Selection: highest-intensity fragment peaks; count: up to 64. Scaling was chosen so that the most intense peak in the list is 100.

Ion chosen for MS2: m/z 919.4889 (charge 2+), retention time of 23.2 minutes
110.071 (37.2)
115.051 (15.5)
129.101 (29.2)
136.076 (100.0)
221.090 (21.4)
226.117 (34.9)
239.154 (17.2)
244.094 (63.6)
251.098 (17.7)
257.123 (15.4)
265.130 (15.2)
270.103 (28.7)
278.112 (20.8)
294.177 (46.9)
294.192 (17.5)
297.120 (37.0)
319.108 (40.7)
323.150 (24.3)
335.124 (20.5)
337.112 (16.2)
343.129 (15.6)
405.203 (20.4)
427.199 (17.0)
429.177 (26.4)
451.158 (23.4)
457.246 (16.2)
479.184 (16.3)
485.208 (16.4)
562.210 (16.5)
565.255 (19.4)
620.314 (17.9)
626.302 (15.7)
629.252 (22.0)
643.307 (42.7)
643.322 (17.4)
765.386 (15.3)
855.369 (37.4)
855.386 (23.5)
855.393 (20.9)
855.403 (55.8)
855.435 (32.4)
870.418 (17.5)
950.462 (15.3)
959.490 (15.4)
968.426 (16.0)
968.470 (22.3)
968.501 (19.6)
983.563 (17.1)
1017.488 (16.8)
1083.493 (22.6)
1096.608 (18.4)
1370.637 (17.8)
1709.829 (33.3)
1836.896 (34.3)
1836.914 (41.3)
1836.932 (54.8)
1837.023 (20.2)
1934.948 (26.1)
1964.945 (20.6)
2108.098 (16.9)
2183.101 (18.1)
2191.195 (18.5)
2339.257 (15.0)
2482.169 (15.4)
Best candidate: DQANLTVKLPDGYEFK
Certainty: strong
Could also be: none close
Mods: none; Theoretical neutral mass: 1836.9258 Da; Cleavages seen: 7 of 15; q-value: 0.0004; Protein match: Galectin-1 (LGALS1, P09382); Location: 93-108; Taxon: Homo sapiens; Precursor neutral mass: 1836.963 Da; Order not shown by the fragments: D1-Q2, A3-N4, L5-T6, P10-E14, F15-K16
Assigned peaks: 294.177: y2; 855.386: y7; 968.470: y8; 1096.608: y9; 244.094: b2; 429.177: b4; 643.307: b6; 983.563: b9; 129.101: y1-H2O; 405.203: y3-H2O; 950.462: y8-H2O; 297.120: b3-H2O; 626.302: b6-NH3; 562.210: internal PDGYE; 136.076: imm. Y

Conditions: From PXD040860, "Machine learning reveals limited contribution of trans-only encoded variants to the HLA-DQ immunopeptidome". The biological material was derived from Homo sapiens. Recorded for this sample: run type: fraction series; strain: IHW09060; material: HLA-homozygous B lymphoblastoid cells; medium: RPMI with 15% fetal bovine serum and sodium pyruvate; extract: HLA-DQ-bound peptides (SPVL3 antibody affinity eluate); fraction: RP-HPLC fraction 23. Enzyme: none (no digestion step). Measured on TripleTOF 5600.